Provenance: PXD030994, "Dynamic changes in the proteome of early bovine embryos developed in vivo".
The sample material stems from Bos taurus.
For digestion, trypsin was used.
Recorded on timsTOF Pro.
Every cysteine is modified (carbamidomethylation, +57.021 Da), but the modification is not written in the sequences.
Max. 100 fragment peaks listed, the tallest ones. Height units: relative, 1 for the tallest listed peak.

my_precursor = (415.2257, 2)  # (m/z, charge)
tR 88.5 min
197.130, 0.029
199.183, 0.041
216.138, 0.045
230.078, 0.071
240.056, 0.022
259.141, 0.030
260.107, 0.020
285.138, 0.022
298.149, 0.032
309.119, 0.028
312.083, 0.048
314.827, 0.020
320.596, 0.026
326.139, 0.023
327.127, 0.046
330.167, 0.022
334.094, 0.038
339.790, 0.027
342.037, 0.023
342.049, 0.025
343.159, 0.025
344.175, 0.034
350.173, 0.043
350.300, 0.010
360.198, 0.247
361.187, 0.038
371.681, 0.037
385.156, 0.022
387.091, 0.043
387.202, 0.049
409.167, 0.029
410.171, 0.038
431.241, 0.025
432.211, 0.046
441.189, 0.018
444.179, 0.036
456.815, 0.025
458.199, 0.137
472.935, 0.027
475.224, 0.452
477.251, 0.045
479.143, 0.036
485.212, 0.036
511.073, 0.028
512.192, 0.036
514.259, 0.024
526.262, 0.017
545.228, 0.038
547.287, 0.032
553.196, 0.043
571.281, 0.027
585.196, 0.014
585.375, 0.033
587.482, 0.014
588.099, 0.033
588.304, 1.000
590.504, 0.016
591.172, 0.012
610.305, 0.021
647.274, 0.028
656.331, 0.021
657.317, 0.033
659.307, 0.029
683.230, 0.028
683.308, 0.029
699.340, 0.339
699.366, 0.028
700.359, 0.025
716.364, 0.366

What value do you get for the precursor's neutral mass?
828.437 Da, found by subtracting 1.00728 from the m/z and multiplying the difference by 2.

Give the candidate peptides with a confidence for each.
LQLNEGR (high, 95%)

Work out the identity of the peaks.
350.173 = y6-NH3++; 361.187 = y3; 458.199 = y4-NH3; 475.224 = y4; 571.281 = y5-NH3; 588.304 = y5; 699.340 = y6-NH3; 716.364 = y6

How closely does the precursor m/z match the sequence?
The theoretical m/z is 415.2300, which gives an error of -10.3 ppm.

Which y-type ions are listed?
y3, y4, y5 and y6.

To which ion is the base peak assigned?
It is y5 at m/z 588.304: the last 5 residues (LNEGR), charge 1+.